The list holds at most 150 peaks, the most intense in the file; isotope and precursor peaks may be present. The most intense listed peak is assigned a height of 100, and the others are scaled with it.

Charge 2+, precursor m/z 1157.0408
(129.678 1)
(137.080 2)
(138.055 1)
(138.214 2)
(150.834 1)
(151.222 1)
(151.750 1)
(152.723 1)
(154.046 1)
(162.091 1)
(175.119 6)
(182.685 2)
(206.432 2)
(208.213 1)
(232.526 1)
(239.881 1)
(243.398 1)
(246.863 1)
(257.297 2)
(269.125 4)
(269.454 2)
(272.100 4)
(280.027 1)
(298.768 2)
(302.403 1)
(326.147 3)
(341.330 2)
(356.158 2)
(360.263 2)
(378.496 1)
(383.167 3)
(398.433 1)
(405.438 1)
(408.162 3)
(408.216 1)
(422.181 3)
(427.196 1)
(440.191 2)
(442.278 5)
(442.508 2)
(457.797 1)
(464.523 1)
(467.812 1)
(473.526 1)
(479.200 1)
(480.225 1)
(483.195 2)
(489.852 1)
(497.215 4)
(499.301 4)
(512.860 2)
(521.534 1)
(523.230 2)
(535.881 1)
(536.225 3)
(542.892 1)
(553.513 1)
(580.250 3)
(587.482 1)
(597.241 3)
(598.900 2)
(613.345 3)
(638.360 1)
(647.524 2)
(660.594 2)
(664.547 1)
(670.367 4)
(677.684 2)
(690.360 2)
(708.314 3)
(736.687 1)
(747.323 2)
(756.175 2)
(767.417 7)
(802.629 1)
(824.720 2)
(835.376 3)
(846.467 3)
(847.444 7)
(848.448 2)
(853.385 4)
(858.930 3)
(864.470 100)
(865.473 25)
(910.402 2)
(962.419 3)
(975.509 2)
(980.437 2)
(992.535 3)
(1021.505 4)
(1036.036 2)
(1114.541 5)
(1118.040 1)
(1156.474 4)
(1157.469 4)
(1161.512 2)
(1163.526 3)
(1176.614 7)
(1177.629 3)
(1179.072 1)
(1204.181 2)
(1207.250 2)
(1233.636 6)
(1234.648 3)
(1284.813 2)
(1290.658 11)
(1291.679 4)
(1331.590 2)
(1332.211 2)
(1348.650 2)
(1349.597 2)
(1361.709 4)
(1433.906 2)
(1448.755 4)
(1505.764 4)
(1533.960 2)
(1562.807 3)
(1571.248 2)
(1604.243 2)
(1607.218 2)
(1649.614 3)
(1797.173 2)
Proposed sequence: (carb)-GGGGPGGGGPGGGSAGGPSQPPGGGGPGIR
Estimated probability: 99%
Lower-ranked matches: -
Modified residues: carbamylation on the N-terminus | Mass error: +1.2 ppm | Source protein: Far upstream element-binding protein 2 (KHSRP, Q92945) | Residues: 41-70
Fragment matches:
- y1, 175.119
- y4, 442.278
- y5, 499.301
- y7, 613.345
- y8, 670.367
- y9, 767.417
- y10, 864.470
- y11, 992.535
- y13, 1176.614
- y14, 1233.636
- y15, 1290.658
- y16, 1361.709
- y18, 1505.764
- y21 2+, 858.930
- y26 2+, 1021.505
- b4, 272.100
- b7, 483.195
- b9, 597.241
- y10-NH3, 847.444
- y11-NH3, 975.509
- b6-H2O, 408.162
- internal GGGP, 269.125
- internal PGGGG, 326.147
- internal PGGGS, 356.158
- internal PGGGSA, 427.196
- y10-NH3 isotope, 848.448
- y10 isotope, 865.473
- y14 isotope, 1234.648

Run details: This one is from Homo sapiens. Recorded for this sample: clinical group: histologically normal; time: adult; material: monocytes; extract: basic reversed-phase peptide fractionation; method: basic reversed-phase fractionation, LTQ Orbitrap Elite; fraction: 26. Protease for the digest: trypsin. Peptide fragmentation: HCD.